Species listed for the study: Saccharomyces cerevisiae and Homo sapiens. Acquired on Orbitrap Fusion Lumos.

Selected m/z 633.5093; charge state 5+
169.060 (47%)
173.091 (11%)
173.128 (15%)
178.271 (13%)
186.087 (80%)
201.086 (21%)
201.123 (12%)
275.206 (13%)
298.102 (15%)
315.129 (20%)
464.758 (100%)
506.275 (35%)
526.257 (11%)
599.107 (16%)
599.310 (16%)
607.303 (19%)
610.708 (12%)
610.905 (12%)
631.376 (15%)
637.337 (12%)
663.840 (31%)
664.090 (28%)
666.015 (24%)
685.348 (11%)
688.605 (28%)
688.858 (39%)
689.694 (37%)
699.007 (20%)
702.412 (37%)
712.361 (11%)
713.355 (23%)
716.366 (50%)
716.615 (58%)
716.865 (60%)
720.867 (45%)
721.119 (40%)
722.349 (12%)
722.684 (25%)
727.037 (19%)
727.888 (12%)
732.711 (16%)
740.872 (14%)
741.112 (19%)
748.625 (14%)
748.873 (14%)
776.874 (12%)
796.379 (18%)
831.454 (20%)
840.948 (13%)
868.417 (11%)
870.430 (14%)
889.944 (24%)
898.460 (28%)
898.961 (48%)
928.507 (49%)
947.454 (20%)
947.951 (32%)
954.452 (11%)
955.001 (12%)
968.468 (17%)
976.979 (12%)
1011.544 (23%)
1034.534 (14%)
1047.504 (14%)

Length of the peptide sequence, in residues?
28 amino acid residues.

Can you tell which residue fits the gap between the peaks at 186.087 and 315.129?
The residue matching the gap of 129.042 is glutamate (E), residue mass 129.043.

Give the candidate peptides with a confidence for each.
GQEVKEQAEASIDNLKNEAT[Phospho]PEAEQVKK [0.99]

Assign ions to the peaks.
275.206 = y2, 631.376 = y5, 702.412 = y6, 831.454 = y7, 928.507 = y8, 464.758 = y8^2+, 947.454 = y16^2+, 1047.504 = y18^2+, 722.349 = y19^3+, 186.087 = b2, 315.129 = b3, 870.430 = b8, 1011.544 = y9-H3PO4, 506.275 = y9-H3PO4^2+, 840.948 = y15-H3PO4^2+, 898.460 = y16-H3PO4^2+, 955.001 = y17-H3PO4^2+, 169.060 = b2-NH3, 298.102 = b3-NH3, 722.684 = y19^3+ M+1, 898.961 = y16-H3PO4^2+ M+1, 947.951 = y16^2+ M+1

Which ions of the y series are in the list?
y2, y5, y6, y7, y8, y16, y18 and y19.

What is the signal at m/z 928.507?
Identity of m/z 928.507: y8 - the last 8 residues (PEAEQVKK), charge 1+.